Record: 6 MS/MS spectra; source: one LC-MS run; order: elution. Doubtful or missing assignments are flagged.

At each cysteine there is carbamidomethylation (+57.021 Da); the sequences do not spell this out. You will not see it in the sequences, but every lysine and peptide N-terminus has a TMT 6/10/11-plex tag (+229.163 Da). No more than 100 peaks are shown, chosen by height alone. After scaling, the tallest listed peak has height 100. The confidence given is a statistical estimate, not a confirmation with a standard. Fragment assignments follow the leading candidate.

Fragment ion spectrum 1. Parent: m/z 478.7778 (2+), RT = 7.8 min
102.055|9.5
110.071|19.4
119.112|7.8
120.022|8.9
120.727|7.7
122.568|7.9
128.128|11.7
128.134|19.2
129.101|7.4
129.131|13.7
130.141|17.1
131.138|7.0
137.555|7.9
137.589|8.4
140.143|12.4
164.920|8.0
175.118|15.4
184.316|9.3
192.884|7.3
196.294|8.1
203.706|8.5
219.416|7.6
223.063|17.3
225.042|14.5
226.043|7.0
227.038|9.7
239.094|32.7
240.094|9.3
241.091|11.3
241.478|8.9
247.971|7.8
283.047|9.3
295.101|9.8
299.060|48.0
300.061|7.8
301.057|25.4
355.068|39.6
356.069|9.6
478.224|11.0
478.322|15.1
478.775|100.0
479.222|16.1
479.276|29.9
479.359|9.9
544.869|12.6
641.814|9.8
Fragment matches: no assignments
Candidates: unidentified

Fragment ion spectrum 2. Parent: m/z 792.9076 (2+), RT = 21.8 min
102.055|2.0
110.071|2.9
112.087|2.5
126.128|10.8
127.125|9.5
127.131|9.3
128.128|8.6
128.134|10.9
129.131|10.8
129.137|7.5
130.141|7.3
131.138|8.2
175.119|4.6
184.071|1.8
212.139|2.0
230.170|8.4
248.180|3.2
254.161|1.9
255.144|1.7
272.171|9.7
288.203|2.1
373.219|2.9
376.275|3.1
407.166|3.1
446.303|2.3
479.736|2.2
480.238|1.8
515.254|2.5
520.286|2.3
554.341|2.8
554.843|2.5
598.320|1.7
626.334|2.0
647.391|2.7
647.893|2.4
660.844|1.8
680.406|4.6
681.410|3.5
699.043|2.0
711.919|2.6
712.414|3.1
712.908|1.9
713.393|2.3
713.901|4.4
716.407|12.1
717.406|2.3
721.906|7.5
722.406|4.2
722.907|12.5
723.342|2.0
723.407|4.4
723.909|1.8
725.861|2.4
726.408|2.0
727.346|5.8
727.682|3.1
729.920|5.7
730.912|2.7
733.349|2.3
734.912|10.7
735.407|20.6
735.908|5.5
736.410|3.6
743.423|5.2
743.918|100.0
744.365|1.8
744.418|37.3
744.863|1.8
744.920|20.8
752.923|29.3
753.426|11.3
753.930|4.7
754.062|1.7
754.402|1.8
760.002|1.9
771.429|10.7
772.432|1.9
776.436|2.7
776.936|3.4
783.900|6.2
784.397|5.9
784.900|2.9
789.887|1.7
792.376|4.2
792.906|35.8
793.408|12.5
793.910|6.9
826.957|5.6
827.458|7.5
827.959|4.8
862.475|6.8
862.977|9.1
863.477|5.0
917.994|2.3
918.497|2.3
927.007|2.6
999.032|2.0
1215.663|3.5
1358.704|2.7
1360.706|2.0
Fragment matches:
m/z 112.087: Imm-R-NH3
m/z 126.128: reporter ion
m/z 127.125: reporter ion
m/z 127.131: reporter ion
m/z 128.128: reporter ion
m/z 128.134: reporter ion
m/z 129.131: reporter ion
m/z 129.137: reporter ion
m/z 130.141: reporter ion
m/z 131.138: reporter ion
m/z 175.119: y(1)
m/z 230.170: tag ion
m/z 254.161: y(2)-H2O
m/z 255.144: y(2)-NH3
m/z 272.171: y(2)
m/z 373.219: y(3)
m/z 520.286: y(4)
m/z 716.407: y(6)
m/z 717.406: y(6) 13C
m/z 743.918: parent-H3PO4++
m/z 744.418: parent-H3PO4++ 13C
m/z 744.920: parent-H3PO4++ 13C2
m/z 771.429: b(5)-H3PO4
m/z 772.432: b(5)-H3PO4 13C
m/z 783.900: parent-H2O++
m/z 784.397: parent-H2O++ 13C
m/z 784.900: parent-H2O++ 13C2
m/z 792.906: parent++
m/z 793.408: parent++ 13C
m/z 793.910: parent++ 13C2
m/z 1215.663: b(9)-H3PO4
Candidates:
1. TNTRS(ph)PVFTPR | very high
Chemical formula: C63[13C]4H111N19[15N]O22P
Calculated monoisotopic mass: 1583.8024 Da
Matched intensity: 56%
Residues the ladder does not order: T1-S5, P6-V7

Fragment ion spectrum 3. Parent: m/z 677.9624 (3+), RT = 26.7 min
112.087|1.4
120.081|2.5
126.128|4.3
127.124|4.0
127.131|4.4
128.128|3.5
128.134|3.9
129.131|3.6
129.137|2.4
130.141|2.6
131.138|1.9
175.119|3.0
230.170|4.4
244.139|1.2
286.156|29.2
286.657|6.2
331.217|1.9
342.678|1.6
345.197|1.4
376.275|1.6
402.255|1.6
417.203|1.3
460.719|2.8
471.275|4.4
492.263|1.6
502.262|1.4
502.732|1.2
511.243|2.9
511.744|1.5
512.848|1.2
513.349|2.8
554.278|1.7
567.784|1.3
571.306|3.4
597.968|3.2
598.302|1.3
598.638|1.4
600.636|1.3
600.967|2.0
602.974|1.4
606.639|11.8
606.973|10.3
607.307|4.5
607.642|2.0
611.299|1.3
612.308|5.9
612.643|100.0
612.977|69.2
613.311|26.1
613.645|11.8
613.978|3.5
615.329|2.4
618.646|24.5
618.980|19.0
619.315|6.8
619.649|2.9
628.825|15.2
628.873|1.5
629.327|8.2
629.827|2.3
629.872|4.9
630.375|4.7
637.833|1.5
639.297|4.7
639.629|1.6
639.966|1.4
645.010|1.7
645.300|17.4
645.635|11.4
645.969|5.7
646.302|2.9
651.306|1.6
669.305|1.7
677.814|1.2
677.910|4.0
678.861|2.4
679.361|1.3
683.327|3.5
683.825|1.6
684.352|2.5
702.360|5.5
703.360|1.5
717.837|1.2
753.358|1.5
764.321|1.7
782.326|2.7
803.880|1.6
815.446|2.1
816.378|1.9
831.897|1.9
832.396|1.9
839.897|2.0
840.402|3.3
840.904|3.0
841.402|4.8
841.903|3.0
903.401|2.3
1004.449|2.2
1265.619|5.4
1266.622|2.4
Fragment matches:
m/z 112.087: Imm-R-NH3
m/z 120.081: Imm-F
m/z 126.128: reporter ion
m/z 127.124: reporter ion
m/z 127.131: reporter ion
m/z 128.128: reporter ion
m/z 128.134: reporter ion
m/z 129.131: reporter ion
m/z 129.137: reporter ion
m/z 130.141: reporter ion
m/z 131.138: reporter ion
m/z 175.119: y(1)
m/z 230.170: tag ion
m/z 244.139: y(2)-H3PO4
m/z 286.156: y(5)-H3PO4++
m/z 286.657: y(5)-H3PO4++ 13C
m/z 331.217: b(1)
m/z 402.255: b(2)
m/z 417.203: y(7)-H3PO4++
m/z 460.719: y(8)-H3PO4++
m/z 471.275: b(3)-H3PO4
m/z 511.243: y(9)-H3PO4++
m/z 511.744: y(9)-H3PO4++ 13C
m/z 567.784: y(10)-H3PO4++
m/z 571.306: y(5)-H3PO4
m/z 611.299: y(11)-H3PO4++
m/z 615.329: b(5)-H3PO4
m/z 645.300: parent-H3PO4+++
m/z 645.635: parent-H3PO4+++ 13C
m/z 645.969: parent-H3PO4+++ 13C2
m/z 646.302: parent-H3PO4+++ 13C3
m/z 683.327: y(13)-H3PO4++
m/z 683.825: y(13)-H3PO4++ 13C
m/z 702.360: b(6)-H3PO4
m/z 703.360: b(6)-H3PO4 13C
m/z 782.326: b(6)-H2O
m/z 815.446: b(7)-H3PO4
m/z 1265.619: b(11)-H3PO4
m/z 1266.622: b(11)-H3PO4 13C
Candidates:
1. TAS(ph)GSSITSFDGNRS(ph)R | high
Chemical formula: C73[13C]4H129N24[15N]O35P2
Calculated monoisotopic mass: 2030.8663 Da
Matched intensity: 28%
Residues the ladder does not order: S3-S15

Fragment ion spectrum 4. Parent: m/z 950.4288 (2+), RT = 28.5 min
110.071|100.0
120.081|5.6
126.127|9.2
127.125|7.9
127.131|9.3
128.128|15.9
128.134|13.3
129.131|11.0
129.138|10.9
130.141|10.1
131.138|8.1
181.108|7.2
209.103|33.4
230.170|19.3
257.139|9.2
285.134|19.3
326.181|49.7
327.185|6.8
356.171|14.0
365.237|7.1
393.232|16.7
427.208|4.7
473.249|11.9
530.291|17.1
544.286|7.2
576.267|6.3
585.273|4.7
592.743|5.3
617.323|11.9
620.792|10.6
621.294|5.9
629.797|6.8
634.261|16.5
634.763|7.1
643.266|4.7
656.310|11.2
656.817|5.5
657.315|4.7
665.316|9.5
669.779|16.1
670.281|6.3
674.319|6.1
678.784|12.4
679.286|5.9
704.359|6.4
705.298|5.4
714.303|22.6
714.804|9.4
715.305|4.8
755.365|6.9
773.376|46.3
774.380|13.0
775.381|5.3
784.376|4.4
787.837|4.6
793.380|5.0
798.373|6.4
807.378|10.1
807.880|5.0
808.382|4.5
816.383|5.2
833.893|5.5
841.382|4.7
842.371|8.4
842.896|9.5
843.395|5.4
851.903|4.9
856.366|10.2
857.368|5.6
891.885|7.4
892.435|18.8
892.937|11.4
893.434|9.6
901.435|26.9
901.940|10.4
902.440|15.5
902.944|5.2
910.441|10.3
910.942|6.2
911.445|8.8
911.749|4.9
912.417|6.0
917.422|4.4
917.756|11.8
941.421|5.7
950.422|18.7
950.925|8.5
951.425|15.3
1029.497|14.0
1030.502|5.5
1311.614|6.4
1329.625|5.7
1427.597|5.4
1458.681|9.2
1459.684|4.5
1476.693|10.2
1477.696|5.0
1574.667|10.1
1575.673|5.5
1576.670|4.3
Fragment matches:
m/z 110.071: Imm-H
m/z 120.081: Imm-F
m/z 126.127: reporter ion
m/z 127.125: reporter ion
m/z 127.131: reporter ion
m/z 128.128: reporter ion
m/z 128.134: reporter ion
m/z 129.131: reporter ion
m/z 129.138: reporter ion
m/z 130.141: reporter ion
m/z 131.138: reporter ion
m/z 181.108: int HA-CO
m/z 209.103: int HA
m/z 230.170: tag ion
m/z 257.139: int FH-CO
m/z 285.134: int FH
m/z 326.181: y(3)
m/z 327.185: y(3) 13C
m/z 356.171: int AFH
m/z 365.237: a(1)
m/z 393.232: b(1)
m/z 427.208: int AAFH
m/z 473.249: y(4)
m/z 530.291: b(2)
m/z 544.286: y(5)
m/z 592.743: b(8)++
m/z 617.323: b(3)
m/z 629.797: b(10)-H3PO4++
m/z 634.261: b(9)-H2O++
m/z 634.763: b(9)-H2O++ 13C
m/z 643.266: b(9)++
m/z 665.316: b(11)-H3PO4++
m/z 669.779: b(10)-H2O++
m/z 670.281: b(10)-H2O++ 13C
m/z 678.784: b(10)++
m/z 679.286: b(10)++ 13C
m/z 704.359: b(4)
m/z 705.298: b(11)-H2O++
m/z 714.303: b(11)++
m/z 714.804: b(11)++ 13C
m/z 715.305: b(11)++ 13C2
m/z 773.376: b(5)-H3PO4
m/z 774.380: b(5)-H3PO4 13C
m/z 775.381: b(5)-H3PO4 13C2
m/z 787.837: b(12)++
m/z 807.378: b(13)-H3PO4++
m/z 807.880: b(13)-H3PO4++ 13C
m/z 808.382: b(13)-H3PO4++ 13C2
m/z 842.896: b(14)-H3PO4++
m/z 843.395: b(14)-H3PO4++ 13C
m/z 856.366: b(13)++
m/z 891.885: b(14)++
m/z 901.435: parent-H3PO4++
m/z 901.940: parent-H3PO4++ 13C
m/z 902.440: parent-H3PO4++ 13C2
m/z 902.944: parent-H3PO4++ 13C3
m/z 941.421: parent-H2O++
m/z 950.422: parent++
m/z 950.925: parent++ 13C
m/z 951.425: parent++ 13C2
m/z 1029.497: y(10)
m/z 1030.502: y(10) 13C
m/z 1329.625: b(11)-H3PO4
m/z 1427.597: b(11)
m/z 1476.693: b(12)-H3PO4
m/z 1477.696: b(12)-H3PO4 13C
m/z 1574.667: b(12)
m/z 1575.673: b(12) 13C
m/z 1576.670: b(12) 13C2
Candidates:
1. YHSSS(ph)PSETAAFHAV | high
Chemical formula: C78[13C]4H120N20[15N]O29P
Calculated monoisotopic mass: 1898.8403 Da
Matched intensity: 79%
Residues the ladder does not order: P6-E8

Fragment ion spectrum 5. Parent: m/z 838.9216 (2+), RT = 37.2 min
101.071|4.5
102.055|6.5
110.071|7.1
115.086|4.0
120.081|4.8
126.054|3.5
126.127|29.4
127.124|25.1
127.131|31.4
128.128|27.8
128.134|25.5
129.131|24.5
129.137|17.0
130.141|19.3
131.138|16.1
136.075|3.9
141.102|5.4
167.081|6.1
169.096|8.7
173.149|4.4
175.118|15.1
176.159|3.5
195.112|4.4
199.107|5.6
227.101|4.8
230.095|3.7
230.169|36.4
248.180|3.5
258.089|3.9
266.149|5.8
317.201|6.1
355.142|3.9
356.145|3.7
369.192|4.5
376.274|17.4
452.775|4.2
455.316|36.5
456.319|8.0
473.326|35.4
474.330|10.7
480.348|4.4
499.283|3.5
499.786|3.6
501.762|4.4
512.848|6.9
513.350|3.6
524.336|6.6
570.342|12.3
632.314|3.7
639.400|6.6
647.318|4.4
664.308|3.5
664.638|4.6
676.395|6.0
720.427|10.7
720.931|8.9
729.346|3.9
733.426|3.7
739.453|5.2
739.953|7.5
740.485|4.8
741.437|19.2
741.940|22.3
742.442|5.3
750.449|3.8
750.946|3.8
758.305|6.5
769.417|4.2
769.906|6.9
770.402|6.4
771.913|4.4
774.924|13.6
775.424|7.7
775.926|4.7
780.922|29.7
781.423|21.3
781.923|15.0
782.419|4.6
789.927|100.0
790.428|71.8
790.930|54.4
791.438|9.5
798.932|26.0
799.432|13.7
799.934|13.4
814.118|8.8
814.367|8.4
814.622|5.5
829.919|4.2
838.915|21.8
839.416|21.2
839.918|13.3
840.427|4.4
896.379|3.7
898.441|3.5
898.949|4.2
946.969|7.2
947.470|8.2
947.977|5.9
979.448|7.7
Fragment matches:
m/z 102.055: Imm-E
m/z 126.127: reporter ion
m/z 127.124: reporter ion
m/z 127.131: reporter ion
m/z 128.128: reporter ion
m/z 128.134: reporter ion
m/z 129.131: reporter ion
m/z 129.137: reporter ion
m/z 130.141: reporter ion
m/z 131.138: reporter ion
m/z 175.118: y(1)
m/z 230.169: tag ion
m/z 317.201: b(1)
m/z 676.395: y(6)
m/z 789.927: parent-H3PO4++
m/z 790.428: parent-H3PO4++ 13C
m/z 790.930: parent-H3PO4++ 13C2
m/z 791.438: parent-H3PO4++ 13C3
m/z 838.915: parent++
m/z 839.416: parent++ 13C
m/z 839.918: parent++ 13C2
m/z 840.427: parent++ 13C3
Candidates:
1. SSTS(ph)SIESSLLTR | very low
2. SSTSS(ph)IESSLLTR | very low
3. SST(ph)SSIESSLLTR | very low

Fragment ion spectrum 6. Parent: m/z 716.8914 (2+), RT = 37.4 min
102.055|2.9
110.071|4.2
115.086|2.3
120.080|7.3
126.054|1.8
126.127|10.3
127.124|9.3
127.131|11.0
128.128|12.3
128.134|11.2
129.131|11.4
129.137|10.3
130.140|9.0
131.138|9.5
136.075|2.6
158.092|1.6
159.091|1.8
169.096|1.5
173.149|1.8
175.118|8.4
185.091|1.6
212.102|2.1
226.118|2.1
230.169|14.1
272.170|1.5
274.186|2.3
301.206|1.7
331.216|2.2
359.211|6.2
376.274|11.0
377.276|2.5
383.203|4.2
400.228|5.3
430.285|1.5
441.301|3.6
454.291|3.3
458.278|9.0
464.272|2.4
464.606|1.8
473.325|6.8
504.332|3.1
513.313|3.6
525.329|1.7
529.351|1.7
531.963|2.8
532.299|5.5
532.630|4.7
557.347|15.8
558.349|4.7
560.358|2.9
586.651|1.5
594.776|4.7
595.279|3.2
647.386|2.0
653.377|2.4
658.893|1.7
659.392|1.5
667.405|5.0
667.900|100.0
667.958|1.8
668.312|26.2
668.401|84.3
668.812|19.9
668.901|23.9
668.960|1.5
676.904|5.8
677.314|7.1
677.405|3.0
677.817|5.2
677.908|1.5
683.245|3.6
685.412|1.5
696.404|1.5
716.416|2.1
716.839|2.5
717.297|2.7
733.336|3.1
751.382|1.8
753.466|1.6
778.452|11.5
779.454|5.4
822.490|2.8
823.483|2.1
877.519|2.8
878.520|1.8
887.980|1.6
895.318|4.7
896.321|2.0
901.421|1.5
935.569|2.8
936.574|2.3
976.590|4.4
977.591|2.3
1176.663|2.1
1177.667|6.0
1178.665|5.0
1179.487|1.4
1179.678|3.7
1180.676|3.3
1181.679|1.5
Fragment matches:
m/z 102.055: Imm-E
m/z 126.127: reporter ion
m/z 127.124: reporter ion
m/z 127.131: reporter ion
m/z 128.128: reporter ion
m/z 128.134: reporter ion
m/z 129.131: reporter ion
m/z 129.137: reporter ion
m/z 130.140: reporter ion
m/z 131.138: reporter ion
m/z 158.092: y(1)-NH3
m/z 175.118: y(1)
m/z 226.118: int PQ
m/z 230.169: tag ion
m/z 331.216: a(1)
m/z 359.211: b(1)
m/z 383.203: y(3)-NH3
m/z 400.228: y(3)
m/z 430.285: a(2)
m/z 458.278: b(2)
m/z 513.313: y(4)
m/z 529.351: a(3)
m/z 557.347: b(3)
m/z 558.349: b(3) 13C
m/z 667.900: parent-H3PO4++
m/z 668.401: parent-H3PO4++ 13C
m/z 668.901: parent-H3PO4++ 13C2
m/z 753.466: b(5)
m/z 778.452: y(7)-H3PO4
m/z 779.454: y(7)-H3PO4 13C
m/z 822.490: b(6)-H3PO4
m/z 877.519: y(8)-H3PO4
m/z 878.520: y(8)-H3PO4 13C
m/z 935.569: b(7)-H3PO4
m/z 936.574: b(7)-H3PO4 13C
m/z 976.590: y(9)-H3PO4
m/z 977.591: y(9)-H3PO4 13C
Candidates:
1. EVVPVS(ph)IPQR | high
Chemical formula: C58[13C]4H107N15[15N]O20P
Calculated monoisotopic mass: 1431.7690 Da
Matched intensity: 65%
Residues the ladder does not order: P4-V5, P8-Q9

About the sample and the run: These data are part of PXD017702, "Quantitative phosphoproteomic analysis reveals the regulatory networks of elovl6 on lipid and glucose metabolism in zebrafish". The sample derives from Danio rerio. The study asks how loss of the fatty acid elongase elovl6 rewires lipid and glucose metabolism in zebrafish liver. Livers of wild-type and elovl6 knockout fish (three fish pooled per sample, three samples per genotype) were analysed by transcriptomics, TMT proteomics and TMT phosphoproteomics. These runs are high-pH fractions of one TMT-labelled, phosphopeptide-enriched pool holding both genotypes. Sample details: material: liver; extract: IMAC phosphopeptide enrichment; tmt mix: wild type and elovl6 knockout livers. enzyme=trypsin. These are HCD spectra acquired on Q Exactive Plus.